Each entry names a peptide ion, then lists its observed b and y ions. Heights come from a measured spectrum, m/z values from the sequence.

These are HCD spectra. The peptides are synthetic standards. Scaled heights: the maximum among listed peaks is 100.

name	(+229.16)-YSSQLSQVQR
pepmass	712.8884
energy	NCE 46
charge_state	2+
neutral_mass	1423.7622
Mz = 175.12 intensity = 95 label = y1; Mz = 303.18 intensity = 15 label = y2
Mz = 393.23 intensity = 35 label = b1; Mz = 402.25 intensity = 12 label = y3
Mz = 480.27 intensity = 29 label = b2; Mz = 530.30 intensity = 5 label = y4
Mz = 567.30 intensity = 38 label = b3; Mz = 617.34 intensity = 11 label = y5
Mz = 695.36 intensity = 100 label = b4; Mz = 730.42 intensity = 7 label = y6
Mz = 808.44 intensity = 29 label = b5; Mz = 858.48 intensity = 5 label = y7
Mz = 895.47 intensity = 21 label = b6; Mz = 945.51 intensity = 7 label = y8
Mz = 1023.53 intensity = 7 label = b7; Mz = 1032.54 intensity = 16 label = y9

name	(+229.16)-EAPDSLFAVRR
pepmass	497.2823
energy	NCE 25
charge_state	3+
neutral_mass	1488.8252
Mz = 175.12 intensity = 23 label = y1; Mz = 251.17 intensity = 3 label = y4^2
Mz = 324.70 intensity = 10 label = y5^2; Mz = 331.22 intensity = 2 label = y2
Mz = 359.21 intensity = 3 label = b1; Mz = 381.24 intensity = 2 label = y6^2
Mz = 424.76 intensity = 100 label = y7^2; Mz = 430.25 intensity = 5 label = b2
Mz = 501.33 intensity = 7 label = y4; Mz = 530.80 intensity = 3 label = y9^2
Mz = 566.32 intensity = 6 label = y10^2; Mz = 642.33 intensity = 46 label = b4
Mz = 648.39 intensity = 7 label = y5; Mz = 658.36 intensity = 31 label = b10^2
Mz = 729.36 intensity = 16 label = b5; Mz = 842.45 intensity = 15 label = b6
Mz = 1060.55 intensity = 1 label = b8

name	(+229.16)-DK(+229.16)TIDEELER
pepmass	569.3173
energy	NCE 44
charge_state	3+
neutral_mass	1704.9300
Mz = 175.12 intensity = 100 label = y1; Mz = 304.16 intensity = 8 label = y2
Mz = 345.20 intensity = 31 label = b1; Mz = 351.73 intensity = 8 label = b2^2
Mz = 402.26 intensity = 16 label = b3^2; Mz = 417.25 intensity = 22 label = y3
Mz = 458.80 intensity = 9 label = b4^2; Mz = 516.31 intensity = 77 label = b5^2
Mz = 546.29 intensity = 11 label = y4; Mz = 580.83 intensity = 29 label = b6^2
Mz = 645.35 intensity = 18 label = b7^2; Mz = 675.33 intensity = 31 label = y5
Mz = 681.38 intensity = 6 label = y9^2; Mz = 701.90 intensity = 1 label = b8^2
Mz = 766.42 intensity = 3 label = b9^2; Mz = 790.36 intensity = 7 label = y6
Mz = 903.44 intensity = 3 label = y7; Mz = 1004.49 intensity = 5 label = y8
Mz = 1031.61 intensity = 2 label = b5

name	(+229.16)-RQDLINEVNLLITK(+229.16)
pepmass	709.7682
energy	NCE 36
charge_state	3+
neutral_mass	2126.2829
Mz = 315.18 intensity = 15 label = b3^2; Mz = 371.72 intensity = 3 label = b4^2
Mz = 376.28 intensity = 16 label = y1; Mz = 428.27 intensity = 3 label = b5^2
Mz = 477.32 intensity = 50 label = y2; Mz = 485.29 intensity = 10 label = b6^2
Mz = 549.81 intensity = 49 label = b7^2; Mz = 590.41 intensity = 56 label = y3
Mz = 599.34 intensity = 26 label = b8^2; Mz = 629.36 intensity = 5 label = b3
Mz = 656.36 intensity = 100 label = b9^2; Mz = 703.49 intensity = 35 label = y4
Mz = 712.91 intensity = 41 label = b10^2; Mz = 742.44 intensity = 2 label = b4
Mz = 769.45 intensity = 14 label = b11^2; Mz = 816.58 intensity = 9 label = y5
Mz = 825.99 intensity = 2 label = b12^2; Mz = 855.52 intensity = 3 label = b5
Mz = 930.62 intensity = 12 label = y6; Mz = 969.57 intensity = 2 label = b6
Mz = 1029.69 intensity = 2 label = y7; Mz = 1098.61 intensity = 9 label = b7
Mz = 1197.68 intensity = 3 label = b8; Mz = 1311.72 intensity = 6 label = b9
Mz = 1424.81 intensity = 1 label = b10

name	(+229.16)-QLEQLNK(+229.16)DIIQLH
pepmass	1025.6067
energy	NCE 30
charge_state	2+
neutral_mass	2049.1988
Mz = 156.08 intensity = 14 label = y1; Mz = 269.16 intensity = 7 label = y2
Mz = 358.23 intensity = 10 label = b1; Mz = 397.22 intensity = 7 label = y3
Mz = 471.31 intensity = 5 label = b2; Mz = 510.30 intensity = 5 label = y4
Mz = 600.36 intensity = 7 label = b3; Mz = 623.39 intensity = 8 label = y5
Mz = 656.90 intensity = 2 label = b7^2; Mz = 714.42 intensity = 23 label = b8^2
Mz = 728.41 intensity = 6 label = b4; Mz = 738.41 intensity = 2 label = y6
Mz = 770.96 intensity = 18 label = b9^2; Mz = 827.50 intensity = 29 label = b10^2
Mz = 841.50 intensity = 6 label = b5; Mz = 847.00 intensity = 2 label = y12^2
Mz = 891.53 intensity = 98 label = b11^2; Mz = 948.07 intensity = 100 label = b12^2
Mz = 955.54 intensity = 3 label = b6; Mz = 1095.67 intensity = 3 label = y7
Mz = 1209.72 intensity = 4 label = y8; Mz = 1312.80 intensity = 3 label = b7
Mz = 1322.80 intensity = 3 label = y9; Mz = 1427.83 intensity = 11 label = b8
Mz = 1450.86 intensity = 2 label = y10; Mz = 1540.91 intensity = 5 label = b9
Mz = 1579.90 intensity = 2 label = y11; Mz = 1653.99 intensity = 6 label = b10
Mz = 1692.98 intensity = 2 label = y12; Mz = 1782.05 intensity = 2 label = b11
Mz = 1895.14 intensity = 3 label = b12

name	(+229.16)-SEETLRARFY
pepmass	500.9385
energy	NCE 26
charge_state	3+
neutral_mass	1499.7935
Mz = 182.08 intensity = 23 label = y1; Mz = 317.20 intensity = 8 label = b1
Mz = 329.15 intensity = 11 label = y2; Mz = 413.24 intensity = 9 label = y6^2
Mz = 446.24 intensity = 57 label = b2; Mz = 463.76 intensity = 84 label = y7^2
Mz = 473.26 intensity = 10 label = b6^2; Mz = 528.29 intensity = 39 label = y8^2
Mz = 556.29 intensity = 45 label = y4; Mz = 575.29 intensity = 100 label = b3
Mz = 676.34 intensity = 46 label = b4

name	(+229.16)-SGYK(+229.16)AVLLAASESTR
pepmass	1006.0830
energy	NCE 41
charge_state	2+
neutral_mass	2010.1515
Mz = 175.12 intensity = 86 label = y1; Mz = 276.17 intensity = 20 label = y2
Mz = 317.20 intensity = 38 label = b1; Mz = 363.20 intensity = 74 label = y3
Mz = 374.22 intensity = 28 label = b2; Mz = 492.24 intensity = 8 label = y4
Mz = 537.29 intensity = 28 label = b3; Mz = 579.27 intensity = 15 label = y5
Mz = 589.37 intensity = 100 label = b7^2; Mz = 645.91 intensity = 74 label = b8^2
Mz = 650.31 intensity = 20 label = y6; Mz = 681.43 intensity = 54 label = b9^2
Mz = 716.95 intensity = 25 label = b10^2; Mz = 721.35 intensity = 26 label = y7
Mz = 737.94 intensity = 6 label = y12^2; Mz = 760.47 intensity = 8 label = b11^2
Mz = 819.47 intensity = 8 label = y13^2; Mz = 834.43 intensity = 26 label = y8
Mz = 847.99 intensity = 8 label = y14^2; Mz = 894.54 intensity = 44 label = b4
Mz = 947.52 intensity = 21 label = y9; Mz = 965.58 intensity = 51 label = b5
Mz = 1046.58 intensity = 17 label = y10; Mz = 1064.65 intensity = 31 label = b6
Mz = 1117.62 intensity = 30 label = y11; Mz = 1177.73 intensity = 26 label = b7
Mz = 1290.82 intensity = 7 label = b8; Mz = 1361.86 intensity = 9 label = b9

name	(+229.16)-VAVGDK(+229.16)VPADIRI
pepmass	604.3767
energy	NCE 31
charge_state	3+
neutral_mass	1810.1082
Mz = 288.20 intensity = 10 label = y2; Mz = 329.24 intensity = 5 label = b1
Mz = 401.29 intensity = 66 label = y3; Mz = 514.83 intensity = 5 label = b6^2
Mz = 564.36 intensity = 12 label = b7^2; Mz = 570.87 intensity = 10 label = y8^2
Mz = 648.41 intensity = 2 label = b9^2; Mz = 671.39 intensity = 7 label = b5
Mz = 684.40 intensity = 2 label = y6; Mz = 705.92 intensity = 73 label = b10^2
Mz = 706.43 intensity = 100 label = y11^2

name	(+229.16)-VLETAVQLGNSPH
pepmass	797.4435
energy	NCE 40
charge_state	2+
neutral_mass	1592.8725
Mz = 156.08 intensity = 100 label = y1; Mz = 253.13 intensity = 49 label = y2
Mz = 329.24 intensity = 36 label = b1; Mz = 340.16 intensity = 3 label = y3
Mz = 442.32 intensity = 19 label = b2; Mz = 511.23 intensity = 3 label = y5
Mz = 571.37 intensity = 30 label = b3; Mz = 624.31 intensity = 2 label = y6
Mz = 672.41 intensity = 38 label = b4; Mz = 743.45 intensity = 65 label = b5
Mz = 842.52 intensity = 33 label = b6; Mz = 970.58 intensity = 19 label = b7
Mz = 1083.66 intensity = 3 label = b8; Mz = 1140.68 intensity = 2 label = b9

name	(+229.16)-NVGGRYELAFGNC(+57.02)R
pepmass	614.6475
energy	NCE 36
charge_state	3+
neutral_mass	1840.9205
Mz = 175.12 intensity = 94 label = y1; Mz = 327.14 intensity = 7 label = y5^2
Mz = 335.15 intensity = 11 label = y2; Mz = 344.21 intensity = 33 label = b1
Mz = 357.22 intensity = 50 label = b5^2; Mz = 438.75 intensity = 5 label = b6^2
Mz = 443.28 intensity = 23 label = b2; Mz = 449.19 intensity = 8 label = y3
Mz = 500.30 intensity = 16 label = b3; Mz = 503.27 intensity = 70 label = b7^2
Mz = 506.21 intensity = 53 label = y4; Mz = 557.32 intensity = 19 label = b4
Mz = 559.81 intensity = 35 label = b8^2; Mz = 595.33 intensity = 76 label = b9^2
Mz = 653.28 intensity = 79 label = y5; Mz = 668.86 intensity = 40 label = b10^2
Mz = 697.37 intensity = 62 label = b11^2; Mz = 700.33 intensity = 28 label = y12^2
Mz = 724.32 intensity = 100 label = y6; Mz = 749.86 intensity = 30 label = y13^2
Mz = 754.40 intensity = 69 label = b12^2; Mz = 834.41 intensity = 74 label = b13^2
Mz = 837.40 intensity = 80 label = y7; Mz = 966.45 intensity = 30 label = y8
Mz = 1005.53 intensity = 6 label = b7; Mz = 1129.51 intensity = 44 label = y9
Mz = 1189.65 intensity = 5 label = b9

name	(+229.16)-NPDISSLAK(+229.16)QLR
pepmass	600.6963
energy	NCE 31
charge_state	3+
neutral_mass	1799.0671
Mz = 175.12 intensity = 33 label = y1; Mz = 344.21 intensity = 50 label = b1
Mz = 556.29 intensity = 67 label = b3; Mz = 622.90 intensity = 100 label = y9^2
Mz = 692.91 intensity = 17 label = b9^2; Mz = 728.94 intensity = 83 label = y11^2
Mz = 756.94 intensity = 33 label = b10^2; Mz = 813.48 intensity = 33 label = b11^2